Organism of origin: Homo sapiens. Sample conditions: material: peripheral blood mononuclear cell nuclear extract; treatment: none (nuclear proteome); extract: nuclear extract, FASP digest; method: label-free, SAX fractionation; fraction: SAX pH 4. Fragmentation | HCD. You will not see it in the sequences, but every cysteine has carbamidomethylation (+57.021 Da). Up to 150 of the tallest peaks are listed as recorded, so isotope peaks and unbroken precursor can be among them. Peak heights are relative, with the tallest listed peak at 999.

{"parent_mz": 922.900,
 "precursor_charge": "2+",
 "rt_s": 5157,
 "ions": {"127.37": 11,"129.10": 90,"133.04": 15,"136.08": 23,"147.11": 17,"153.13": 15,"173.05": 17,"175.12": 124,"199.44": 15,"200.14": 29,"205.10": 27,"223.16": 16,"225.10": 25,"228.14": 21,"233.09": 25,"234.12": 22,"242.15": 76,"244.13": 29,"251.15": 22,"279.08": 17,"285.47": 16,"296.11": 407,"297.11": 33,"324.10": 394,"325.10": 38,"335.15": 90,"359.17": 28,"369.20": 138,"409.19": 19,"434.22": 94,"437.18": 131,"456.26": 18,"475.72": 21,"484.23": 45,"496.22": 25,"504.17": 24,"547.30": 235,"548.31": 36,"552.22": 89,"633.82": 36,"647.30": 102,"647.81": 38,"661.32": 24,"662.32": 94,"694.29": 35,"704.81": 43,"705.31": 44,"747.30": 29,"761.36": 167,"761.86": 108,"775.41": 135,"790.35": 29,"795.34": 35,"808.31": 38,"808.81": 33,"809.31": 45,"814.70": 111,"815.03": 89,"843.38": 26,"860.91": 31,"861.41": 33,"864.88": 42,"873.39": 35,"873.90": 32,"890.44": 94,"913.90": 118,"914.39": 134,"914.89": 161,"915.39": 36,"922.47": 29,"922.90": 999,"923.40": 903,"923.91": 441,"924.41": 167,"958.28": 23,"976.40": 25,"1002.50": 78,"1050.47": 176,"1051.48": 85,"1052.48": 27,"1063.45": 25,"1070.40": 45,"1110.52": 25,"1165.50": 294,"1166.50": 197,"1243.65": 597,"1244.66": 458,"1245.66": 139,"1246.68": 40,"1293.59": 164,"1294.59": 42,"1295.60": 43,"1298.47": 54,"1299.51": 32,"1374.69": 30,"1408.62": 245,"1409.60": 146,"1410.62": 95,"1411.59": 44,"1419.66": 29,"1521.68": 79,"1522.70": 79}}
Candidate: CYIDKDCDLDIVCR
Chance of being right: 99%
Monoisotopic mass: 1843.7903 Da
Matched intensity: 64%
Bonds covered: 12 of 13
Source protein: Aldehyde dehydrogenase family 3 member A2 (ALDH3A2, P51648)
Protein positions: 214-227
Precursor neutral mass: 1843.785 Da
Peak annotations: 175.12 [y1] | 335.15 [y2] | 434.22 [y3] | 547.30 [y4] | 662.32 [y5] | 775.41 [y6] | 890.44 [y7] | 1050.47 [y8] | 1165.50 [y9] | 1293.59 [y10] | 647.30 [y10 2+] | 1408.62 [y11] | 704.81 [y11 2+] | 761.36 [y12 2+] | 324.10 [b2] | 437.18 [b3] | 552.22 [b4] | 795.34 [b6] | 1070.40 [b8] | 1411.59 [b11] | 133.04 [a1] | 296.11 [a2] | 409.19 [a3] | 913.90 [p-H2O 2+] | 922.90 [p 2+] | 244.13 [internal DK] | 136.08 [Y immonium] | 297.11 [a2 iso1] | 325.10 [b2 iso1] | 548.31 [y4 iso1] | 647.81 [y10 2+ iso1] | 705.31 [y11 2+ iso1] | 761.86 [y12 2+ iso1] | 923.40 [p 2+ iso1] | 923.91 [p 2+ iso2] | 924.41 [p 2+ iso3] | 1051.48 [y8 iso1] | 1052.48 [y8 iso2] | 1166.50 [y9 iso1] | 1294.59 [y10 iso1] | 1295.60 [y10 iso2]